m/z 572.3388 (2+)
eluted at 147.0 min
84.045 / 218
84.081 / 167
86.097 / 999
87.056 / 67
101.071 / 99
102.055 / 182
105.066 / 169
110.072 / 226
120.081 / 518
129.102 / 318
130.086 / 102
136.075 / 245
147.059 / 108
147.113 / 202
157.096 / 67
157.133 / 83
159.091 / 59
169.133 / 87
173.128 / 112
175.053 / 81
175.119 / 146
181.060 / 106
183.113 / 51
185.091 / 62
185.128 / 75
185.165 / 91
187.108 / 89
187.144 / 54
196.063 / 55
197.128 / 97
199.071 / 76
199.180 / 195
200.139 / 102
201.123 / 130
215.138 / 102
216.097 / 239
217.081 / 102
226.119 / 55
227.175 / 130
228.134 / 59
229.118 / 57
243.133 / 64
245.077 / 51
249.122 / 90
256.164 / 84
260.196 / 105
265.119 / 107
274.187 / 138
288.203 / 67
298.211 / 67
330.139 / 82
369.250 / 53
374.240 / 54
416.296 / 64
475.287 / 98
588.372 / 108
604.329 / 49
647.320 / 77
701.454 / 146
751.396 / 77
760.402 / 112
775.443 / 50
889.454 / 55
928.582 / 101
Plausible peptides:
1. SQNLLLTNLK: 99%
Mods: none | Chemical formula: C50H90N14O16 | Monoisotopic mass: 1142.6659 Da | Intensity explained: 39% | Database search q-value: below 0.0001 | Order not shown by the fragments: S1-Q2
Annotation: 84.045 imm. Q-NH3 | 84.081 imm. K-NH3 | 86.097 imm. L/I | 87.056 imm. N | 101.071 imm. Q | 129.102 y1-H2O | 130.086 y1-NH3 | 147.113 y1 | 199.071 b2-NH3 | 216.097 b2 | 260.196 y2 | 330.139 b3 | 374.240 y3 | 475.287 y4 | 588.372 y5 | 701.454 y6 | 928.582 y8

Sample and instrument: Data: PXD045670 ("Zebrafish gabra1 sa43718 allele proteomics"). Taxon: Danio rerio. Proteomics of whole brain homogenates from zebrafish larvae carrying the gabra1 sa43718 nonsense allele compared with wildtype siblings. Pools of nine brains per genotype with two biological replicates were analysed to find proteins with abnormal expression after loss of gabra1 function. TCA precipitation, PreOmics iST tryptic digestion, C18 nanoLC (180 min gradient), Q Exactive Plus DDA top10 positive mode, label-free spectral counts. Conditions of this sample: material: whole brain homogenate. Digestion enzyme: trypsin.